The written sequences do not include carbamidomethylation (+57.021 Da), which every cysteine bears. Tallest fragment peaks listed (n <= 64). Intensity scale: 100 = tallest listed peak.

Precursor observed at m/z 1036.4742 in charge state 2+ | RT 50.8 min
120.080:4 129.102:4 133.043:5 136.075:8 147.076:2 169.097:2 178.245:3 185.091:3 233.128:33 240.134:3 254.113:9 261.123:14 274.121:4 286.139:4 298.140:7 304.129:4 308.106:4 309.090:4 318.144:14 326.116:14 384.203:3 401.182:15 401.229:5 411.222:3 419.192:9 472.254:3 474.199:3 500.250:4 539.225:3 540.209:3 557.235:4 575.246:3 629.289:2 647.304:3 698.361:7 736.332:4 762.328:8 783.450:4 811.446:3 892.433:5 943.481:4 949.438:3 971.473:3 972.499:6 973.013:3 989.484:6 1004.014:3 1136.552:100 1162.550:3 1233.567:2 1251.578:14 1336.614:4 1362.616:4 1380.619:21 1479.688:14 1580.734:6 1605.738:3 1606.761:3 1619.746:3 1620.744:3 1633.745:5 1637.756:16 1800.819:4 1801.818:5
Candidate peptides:
1) SSPYGTVEDPFRPAELCF, 0.99
Modifications: only the fixed ones | Chemical formula: C93H134N22O30S | Monoisotopic mass: 2070.9357 Da | Precursor error: -0.9 ppm | Explained intensity: 78% | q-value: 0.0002 | Specificity: one end was not made by the enzyme | Order taken from the database: P10-F11, P13-E15, C17-F18
Fragment matches: 120.080 immonium F, 133.043 immonium C(cam), 136.075 immonium Y, 147.076 a2, 169.097 internal PA, 185.091 internal SP, 233.128 internal PY-28, 254.113 b3-18, 261.123 internal PY, 274.121 internal LC, 298.140 internal PAE, 308.106 y2-18, 318.144 internal PYG, 326.116 y2, 401.229 internal PFR, 411.222 internal PAEL, 419.192 internal PYGT, 474.199 b5-18, 575.246 b6-18, 647.304 internal PYGTVE, 698.361 internal PFRPAE, 736.332 y6, 892.433 y7, 949.438 y16(2+), 1136.552 y9, 1233.567 y10-18, 1251.578 y10, 1336.614 b12, 1362.616 y11-18, 1380.619 y11, 1479.688 y12, 1580.734 y13, 1605.738 a15, 1619.746 y14-18, 1620.744 y14-17, 1633.745 b15, 1637.756 y14, 1800.819 y15, 1801.818 y15 iso1

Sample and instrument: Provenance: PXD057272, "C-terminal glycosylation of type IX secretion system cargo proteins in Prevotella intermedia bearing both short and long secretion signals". The sample is from Prevotella intermedia ATCC 25611 = DSM 20706. Sample conditions: strain: ATCC 25611; medium: brain-heart infusion and tryptic soy broth with hemin, vitamin K and cysteine; time: 24 h growth. Digest: trypsin. Instrument: Orbitrap Fusion Lumos.